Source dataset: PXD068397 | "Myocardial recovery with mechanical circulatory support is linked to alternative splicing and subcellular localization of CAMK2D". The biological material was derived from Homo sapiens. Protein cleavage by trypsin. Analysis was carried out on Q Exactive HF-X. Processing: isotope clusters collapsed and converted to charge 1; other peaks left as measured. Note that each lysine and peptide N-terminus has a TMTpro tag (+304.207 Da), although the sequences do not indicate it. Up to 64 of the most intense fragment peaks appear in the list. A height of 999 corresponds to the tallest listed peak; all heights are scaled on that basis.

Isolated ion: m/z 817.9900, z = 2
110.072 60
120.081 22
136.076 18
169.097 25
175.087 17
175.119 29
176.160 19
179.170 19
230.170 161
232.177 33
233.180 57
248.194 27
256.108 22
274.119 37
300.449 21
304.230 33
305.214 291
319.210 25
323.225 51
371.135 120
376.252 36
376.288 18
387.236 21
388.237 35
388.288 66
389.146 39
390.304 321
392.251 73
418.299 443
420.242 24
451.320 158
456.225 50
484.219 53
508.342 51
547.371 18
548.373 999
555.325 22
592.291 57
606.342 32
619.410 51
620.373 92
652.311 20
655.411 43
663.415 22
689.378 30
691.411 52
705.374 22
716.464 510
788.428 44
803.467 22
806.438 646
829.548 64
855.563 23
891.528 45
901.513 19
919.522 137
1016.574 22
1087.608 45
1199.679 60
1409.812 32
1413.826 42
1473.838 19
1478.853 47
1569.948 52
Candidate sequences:
1. IW(ox)ADIPAPK	highly likely
Mods: oxidation on W2 | Elemental formula: C65[13C]14H125N13[15N]4O19 | Theoretical neutral mass: 1633.9689 Da | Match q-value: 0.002 | Source protein: Alpha-aminoadipic semialdehyde dehydrogenase (ALDH7A1, P49419) | Precursor neutral mass: 1633.965 Da
Explained peaks: internal-PA = 169.097, internal-W(ox)A = 274.119, intact tag = 305.214, internal-W(ox)AD = 389.146, a1 = 390.304, b1 = 418.299, y1 = 451.320, y2 = 548.373, y3 = 619.410, b2 = 620.373, a3 = 663.415, b3 = 691.411, y4 = 716.464, b4-H2O = 788.428, b4 = 806.438, y5 = 829.548, a5 = 891.528, b5-H2O = 901.513, b5 = 919.522, b6 = 1016.574, b7 = 1087.608, y8-H2O = 1199.679